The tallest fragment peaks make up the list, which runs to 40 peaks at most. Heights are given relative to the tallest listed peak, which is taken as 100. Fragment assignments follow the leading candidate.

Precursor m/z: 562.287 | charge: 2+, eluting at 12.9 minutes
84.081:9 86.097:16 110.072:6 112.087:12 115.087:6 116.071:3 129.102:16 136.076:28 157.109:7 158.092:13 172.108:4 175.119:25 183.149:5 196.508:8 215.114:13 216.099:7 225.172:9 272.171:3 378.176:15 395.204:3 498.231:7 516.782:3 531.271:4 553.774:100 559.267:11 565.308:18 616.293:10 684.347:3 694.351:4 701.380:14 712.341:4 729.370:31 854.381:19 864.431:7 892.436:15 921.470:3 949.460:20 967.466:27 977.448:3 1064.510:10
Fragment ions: [(175.119, "y1"), (395.204, "y3"), (565.308, "y5"), (694.351, "y6"), (854.381, "y7"), (967.466, "y8"), (559.267, "b4"), (616.293, "b5"), (729.370, "b6"), (892.436, "b7"), (949.460, "b8"), (157.109, "y1-H2O"), (158.092, "y1-NH3"), (215.114, "y2-NH3"), (378.176, "y3-NH3"), (712.341, "b6-NH3"), (531.271, "a4"), (701.380, "a6"), (553.774, "prec-NH3^2+"), (86.097, "imm(L/I)"), (112.087, "imm(R-NH3)"), (136.076, "imm(Y)")]
Best hit: RLC(+57.02)EGIYGR
Confidence in the match: firm, 99%
PTMs: carbamidomethylation on C3 | Elemental formula: C47H78N16O14S | Share of listed intensity explained: 78% | Backbone bonds with an ion: 8 of 8 | Protein match: VPS9 domain-containing protein (SMACR_02200, A0A8S8ZMQ9) | Order taken from the database: none

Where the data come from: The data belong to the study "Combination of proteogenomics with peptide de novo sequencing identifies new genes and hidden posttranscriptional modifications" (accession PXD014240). Organism: Sordaria macrospora. Sample details: strain: R19027 (wild type); genotype: wild type; genome: PRJNA391581; material: mycelium; time: 7 days; medium: BMM liquid medium; method: trypsin digestion, pH 8. Enzyme: trypsin.